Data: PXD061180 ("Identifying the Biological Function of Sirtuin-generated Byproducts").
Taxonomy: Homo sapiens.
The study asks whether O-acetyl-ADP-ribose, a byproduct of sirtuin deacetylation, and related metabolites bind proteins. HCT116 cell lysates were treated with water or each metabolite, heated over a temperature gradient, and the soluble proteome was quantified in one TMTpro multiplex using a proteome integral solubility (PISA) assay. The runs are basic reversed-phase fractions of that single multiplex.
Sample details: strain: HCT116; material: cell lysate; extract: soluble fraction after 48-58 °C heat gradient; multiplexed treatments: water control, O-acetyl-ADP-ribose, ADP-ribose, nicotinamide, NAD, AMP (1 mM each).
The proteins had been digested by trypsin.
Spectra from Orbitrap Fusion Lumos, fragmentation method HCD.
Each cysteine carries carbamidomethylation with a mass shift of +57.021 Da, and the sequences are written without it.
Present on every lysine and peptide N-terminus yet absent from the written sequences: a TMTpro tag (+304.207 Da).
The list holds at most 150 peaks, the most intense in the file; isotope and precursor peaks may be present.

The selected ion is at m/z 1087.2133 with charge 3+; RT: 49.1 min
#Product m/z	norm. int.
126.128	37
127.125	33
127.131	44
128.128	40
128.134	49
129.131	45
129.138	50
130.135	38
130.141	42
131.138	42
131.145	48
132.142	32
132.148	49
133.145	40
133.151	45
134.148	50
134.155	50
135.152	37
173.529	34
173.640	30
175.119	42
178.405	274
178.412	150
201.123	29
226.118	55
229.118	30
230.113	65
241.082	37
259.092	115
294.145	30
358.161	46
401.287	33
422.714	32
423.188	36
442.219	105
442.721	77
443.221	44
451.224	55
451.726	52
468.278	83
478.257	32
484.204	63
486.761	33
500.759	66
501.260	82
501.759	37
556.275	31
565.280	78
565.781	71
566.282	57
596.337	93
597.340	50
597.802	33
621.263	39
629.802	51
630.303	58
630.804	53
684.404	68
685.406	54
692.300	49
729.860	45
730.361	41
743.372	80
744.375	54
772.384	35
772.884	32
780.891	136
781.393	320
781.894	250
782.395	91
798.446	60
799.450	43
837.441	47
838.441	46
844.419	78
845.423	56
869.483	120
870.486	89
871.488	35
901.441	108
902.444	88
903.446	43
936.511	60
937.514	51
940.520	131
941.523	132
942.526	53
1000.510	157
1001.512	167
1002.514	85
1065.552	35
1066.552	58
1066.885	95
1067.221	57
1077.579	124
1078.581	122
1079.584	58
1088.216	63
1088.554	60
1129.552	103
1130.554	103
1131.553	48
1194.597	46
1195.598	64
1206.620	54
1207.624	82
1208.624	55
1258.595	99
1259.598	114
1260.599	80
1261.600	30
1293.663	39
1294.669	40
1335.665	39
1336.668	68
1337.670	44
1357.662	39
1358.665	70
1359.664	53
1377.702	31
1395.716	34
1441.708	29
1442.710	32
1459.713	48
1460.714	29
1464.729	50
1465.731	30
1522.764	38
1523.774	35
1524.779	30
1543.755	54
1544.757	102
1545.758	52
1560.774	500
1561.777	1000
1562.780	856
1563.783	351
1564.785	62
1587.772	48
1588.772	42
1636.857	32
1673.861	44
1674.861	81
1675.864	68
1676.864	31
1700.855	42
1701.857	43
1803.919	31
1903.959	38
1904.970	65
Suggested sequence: YQM(+15.99)TGVEEVTQIPQEEHAANGPELLR
Certainty: 0.99
Modified residues: oxidation on M3 | Matched intensity: 45% | Bonds covered: 20 of 25 | Protein: Disintegrin and metalloproteinase domain-containing protein 10 (ADAM10, O14672) | Location: 185-210 | Protein's organism: Homo sapiens | Precursor neutral mass: 3258.618 Da
Peak annotations: {"126.128": "reporter", "127.125": "reporter", "127.131": "reporter", "128.128": "reporter", "128.134": "reporter", "129.131": "reporter", "129.138": "reporter", "130.135": "reporter", "130.141": "reporter", "131.138": "reporter", "131.145": "reporter", "132.142": "reporter", "132.148": "reporter", "133.145": "reporter", "133.151": "reporter", "134.148": "reporter", "134.155": "reporter", "135.152": "reporter", "175.119": "y_1", "358.161": "internal VEE", "401.287": "y_3", "468.278": "b_1", "484.204": "internal PQEE", "596.337": "b_2", "597.340": "b_2 iso1", "621.263": "internal PQEEH", "684.404": "y_6", "685.406": "y_6 iso1", "692.300": "internal PQEEHA", "743.372": "b_3", "744.375": "b_3 iso1", "772.384": "y_14-NH3++", "772.884": "y_14-NH3++ iso1", "780.891": "y_14++", "798.446": "y_7", "799.450": "y_7 iso1", "837.441": "y_15++", "844.419": "b_4", "845.423": "b_4 iso1", "869.483": "y_8", "870.486": "y_8 iso1", "871.488": "y_8 iso2", "901.441": "b_5", "902.444": "b_5 iso1", "903.446": "b_5 iso2", "936.511": "b_6-CH4SO", "937.514": "b_6-CH4SO iso1", "940.520": "y_9", "941.523": "y_9 iso1", "942.526": "y_9 iso2", "1000.510": "b_6", "1001.512": "y_18++", "1065.552": "b_7-CH4SO", "1077.579": "y_10", "1078.581": "y_10 iso1", "1079.584": "y_10 iso2", "1129.552": "b_7", "1130.554": "y_20++", "1194.597": "b_8-CH4SO", "1195.598": "b_8-CH4SO iso1", "1206.620": "y_11", "1258.595": "b_8", "1259.598": "b_8 iso1", "1260.599": "b_8 iso2", "1261.600": "b_8 iso3", "1293.663": "b_9-CH4SO", "1294.669": "b_9-CH4SO iso1", "1335.665": "y_12", "1357.662": "b_9", "1522.764": "b_11-CH4SO", "1523.774": "b_11-CH4SO iso1", "1524.779": "b_11-CH4SO iso2", "1543.755": "y_14-NH3", "1560.774": "y_14", "1673.861": "y_15", "1674.861": "y_15 iso1", "1675.864": "y_15 iso2", "1676.864": "y_15 iso3"}